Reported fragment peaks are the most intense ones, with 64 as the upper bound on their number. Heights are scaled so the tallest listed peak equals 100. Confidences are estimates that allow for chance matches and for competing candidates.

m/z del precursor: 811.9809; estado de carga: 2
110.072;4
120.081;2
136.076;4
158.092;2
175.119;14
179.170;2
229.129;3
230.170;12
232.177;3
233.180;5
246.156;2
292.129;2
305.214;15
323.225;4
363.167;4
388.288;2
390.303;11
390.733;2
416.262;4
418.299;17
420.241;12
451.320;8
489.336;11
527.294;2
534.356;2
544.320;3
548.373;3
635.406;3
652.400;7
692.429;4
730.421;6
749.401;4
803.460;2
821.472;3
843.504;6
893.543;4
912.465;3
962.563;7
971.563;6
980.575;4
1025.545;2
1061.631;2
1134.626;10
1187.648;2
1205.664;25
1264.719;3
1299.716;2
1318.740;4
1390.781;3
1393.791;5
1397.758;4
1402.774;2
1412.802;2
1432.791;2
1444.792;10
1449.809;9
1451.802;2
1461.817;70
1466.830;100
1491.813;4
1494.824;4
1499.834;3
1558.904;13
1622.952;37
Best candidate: (+304.21)-IAYQLSVQGLAR
Probability: 99%
PTMs: a TMTpro tag on the N-terminus
Monoisotopic mass: 1621.9476 Da
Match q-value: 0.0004
Protein match: Obscurin (OBSCN, Q5VST9)
Protein positions: 785-796
Species: Homo sapiens
Precursor neutral mass: 1621.947 Da
Residues the ladder does not order: none
Annotated peaks:
175.119 → y1
246.156 → y2
416.262 → y4
544.320 → y5
730.421 → y7
843.504 → y8
971.563 → y9
1134.626 → y10
1205.664 → y11
418.299 → b1
489.336 → b2
652.400 → b3
893.543 → b5
980.575 → b6
1264.719 → b9
158.092 → y1-NH3
229.129 → y2-NH3
527.294 → y5-NH3
1187.648 → y11-H2O
962.563 → b6-H2O
1061.631 → b7-H2O
390.303 → a1
1622.952 → p
363.167 → internal AYQ
136.076 → Y immonium
305.214 → cleaved tag

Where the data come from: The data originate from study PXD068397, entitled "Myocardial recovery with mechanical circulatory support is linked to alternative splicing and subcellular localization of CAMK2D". The sample analysed here came from Homo sapiens. Digested with trypsin. Tandem mass spectra were obtained on Q Exactive HF-X. Where isotope peaks gave a fragment's charge, it was converted to its singly charged m/z.